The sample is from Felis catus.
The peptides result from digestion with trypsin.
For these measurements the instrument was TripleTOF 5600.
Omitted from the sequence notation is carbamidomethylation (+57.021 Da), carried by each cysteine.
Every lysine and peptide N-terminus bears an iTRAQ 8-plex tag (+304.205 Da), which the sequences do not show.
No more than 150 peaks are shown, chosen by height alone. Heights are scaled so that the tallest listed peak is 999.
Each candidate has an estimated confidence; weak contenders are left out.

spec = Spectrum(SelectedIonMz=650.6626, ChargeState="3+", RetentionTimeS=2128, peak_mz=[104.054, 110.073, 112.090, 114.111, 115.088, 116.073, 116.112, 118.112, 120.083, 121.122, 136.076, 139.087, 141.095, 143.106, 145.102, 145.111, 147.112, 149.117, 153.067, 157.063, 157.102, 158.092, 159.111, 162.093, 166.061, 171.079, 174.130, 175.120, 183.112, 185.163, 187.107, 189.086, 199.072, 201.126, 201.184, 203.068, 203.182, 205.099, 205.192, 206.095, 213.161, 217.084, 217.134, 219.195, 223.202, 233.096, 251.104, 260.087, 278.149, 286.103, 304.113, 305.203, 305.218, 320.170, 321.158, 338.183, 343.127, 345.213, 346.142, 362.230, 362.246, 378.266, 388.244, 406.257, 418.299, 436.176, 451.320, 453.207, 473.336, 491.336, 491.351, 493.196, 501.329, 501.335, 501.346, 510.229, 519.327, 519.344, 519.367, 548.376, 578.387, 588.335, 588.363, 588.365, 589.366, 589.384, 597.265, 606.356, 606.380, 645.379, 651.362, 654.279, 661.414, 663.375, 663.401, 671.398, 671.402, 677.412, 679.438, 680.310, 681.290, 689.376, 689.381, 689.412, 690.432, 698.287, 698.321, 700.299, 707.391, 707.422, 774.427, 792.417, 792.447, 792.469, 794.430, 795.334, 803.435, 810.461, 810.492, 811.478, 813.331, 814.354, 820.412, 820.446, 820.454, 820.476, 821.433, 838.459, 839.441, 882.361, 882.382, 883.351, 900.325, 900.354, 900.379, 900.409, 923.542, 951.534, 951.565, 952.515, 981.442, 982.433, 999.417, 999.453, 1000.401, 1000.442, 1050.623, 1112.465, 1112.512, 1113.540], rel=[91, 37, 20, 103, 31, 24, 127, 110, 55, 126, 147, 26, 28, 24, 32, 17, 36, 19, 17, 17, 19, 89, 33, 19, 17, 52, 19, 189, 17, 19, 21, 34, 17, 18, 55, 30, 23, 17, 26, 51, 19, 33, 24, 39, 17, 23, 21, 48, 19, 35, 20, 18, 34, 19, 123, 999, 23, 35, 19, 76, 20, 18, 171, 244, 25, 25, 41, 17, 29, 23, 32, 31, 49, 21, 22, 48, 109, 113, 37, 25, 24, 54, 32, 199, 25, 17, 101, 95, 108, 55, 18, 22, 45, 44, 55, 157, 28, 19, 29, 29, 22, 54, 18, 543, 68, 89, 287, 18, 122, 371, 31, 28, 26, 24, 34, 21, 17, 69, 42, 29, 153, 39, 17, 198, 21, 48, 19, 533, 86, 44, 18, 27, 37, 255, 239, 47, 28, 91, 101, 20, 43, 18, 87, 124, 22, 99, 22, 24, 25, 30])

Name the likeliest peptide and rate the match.
- TLSTMIVSDTSGDYR	high

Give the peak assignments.
| m/z | ion |
|---|---|
| 104.05 | immonium M |
| 114.11 | tag reporter |
| 116.11 | tag reporter |
| 118.11 | tag reporter |
| 121.12 | tag reporter |
| 136.08 | immonium Y |
| 158.09 | y1-NH3 |
| 159.11 | internal-VS-CO |
| 175.12 | y1 |
| 187.11 | internal-VS |
| 189.09 | internal-ST |
| 203.07 | internal-SD |
| 205.10 | internal-TM-CO |
| 213.16 | internal-IV |
| 233.10 | internal-TM |
| 260.09 | internal-SGD |
| 286.10 | internal-SDT-H2O |
| 304.11 | internal-SDT |
| 320.17 | y2-H2O |
| 321.16 | y2-NH3 |
| 338.18 | y2 |
| 378.27 | a1 |
| 406.26 | b1 |
| 436.18 | y3-NH3 |
| 453.21 | y3 |
| 491.35 | a2 |
| 493.20 | y4-NH3 |
| 501.33 | b2-H2O |
| 510.23 | y4 |
| 519.34 | b2 |
| 578.39 | a3 |
| 588.37 | b3-H2O |
| 589.37 | b3-H2O M+1 |
| 597.27 | y5 |
| 606.38 | b3 |
| 680.31 | y6-H2O |
| 681.29 | y6-NH3 |
| 689.41 | b4-H2O |
| 698.32 | y6 |
| 707.42 | b4 |
| 795.33 | y7-H2O |
| 813.33 | y7 |
| 820.45 | b5-H2O |
| 838.46 | b5 |
| 882.36 | y8-H2O |
| 883.35 | y8-NH3 |
| 900.38 | y8 |
| 951.53 | b6 |
| 981.44 | y9-H2O |
| 999.45 | y9 |
| 1050.62 | b7 |
| 1112.51 | y10 |